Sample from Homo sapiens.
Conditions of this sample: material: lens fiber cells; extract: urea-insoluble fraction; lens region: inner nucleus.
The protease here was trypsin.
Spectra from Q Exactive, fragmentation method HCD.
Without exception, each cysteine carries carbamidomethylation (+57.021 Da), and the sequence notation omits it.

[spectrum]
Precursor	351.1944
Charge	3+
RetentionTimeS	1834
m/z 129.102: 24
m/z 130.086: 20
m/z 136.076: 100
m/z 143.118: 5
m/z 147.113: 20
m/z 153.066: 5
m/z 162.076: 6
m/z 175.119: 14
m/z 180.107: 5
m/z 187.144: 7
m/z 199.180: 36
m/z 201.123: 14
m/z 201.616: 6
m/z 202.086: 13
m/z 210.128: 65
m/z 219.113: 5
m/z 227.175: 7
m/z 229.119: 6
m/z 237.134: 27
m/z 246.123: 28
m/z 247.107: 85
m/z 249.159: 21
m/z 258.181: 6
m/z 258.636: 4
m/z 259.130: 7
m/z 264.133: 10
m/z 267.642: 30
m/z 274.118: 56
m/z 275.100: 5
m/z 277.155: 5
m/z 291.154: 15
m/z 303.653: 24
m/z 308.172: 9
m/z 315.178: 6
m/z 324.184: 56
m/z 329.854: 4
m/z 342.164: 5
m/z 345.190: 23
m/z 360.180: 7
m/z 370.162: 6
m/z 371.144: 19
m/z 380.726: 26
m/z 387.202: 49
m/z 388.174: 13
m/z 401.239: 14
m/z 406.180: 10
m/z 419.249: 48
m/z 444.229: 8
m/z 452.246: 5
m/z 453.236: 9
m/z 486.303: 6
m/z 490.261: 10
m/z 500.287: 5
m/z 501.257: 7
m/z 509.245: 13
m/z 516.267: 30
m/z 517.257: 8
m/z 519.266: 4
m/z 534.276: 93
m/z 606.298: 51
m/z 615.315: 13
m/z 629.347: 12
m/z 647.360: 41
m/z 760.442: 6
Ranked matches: {"YQLIMEVR": "80%"}
Measured neutral mass: 1050.561 Da
Fragment ions:
136.076  imm Y
175.119  y1+
199.180  int LI-CO
201.123  int EV-CO
227.175  int LI
229.119  int EV
258.636  y4-H2O++
259.130  y4-NH3++
264.133  a2+
267.642  y4++
274.118  b2-H2O+
315.178  y5-H2O++
324.184  y5++
345.190  precursor-H2O+++
380.726  y6++
387.202  b3-H2O+
500.287  b4-H2O+
516.267  y4-H2O+
534.276  y4+
629.347  y5-H2O+
647.360  y5+
760.442  y6+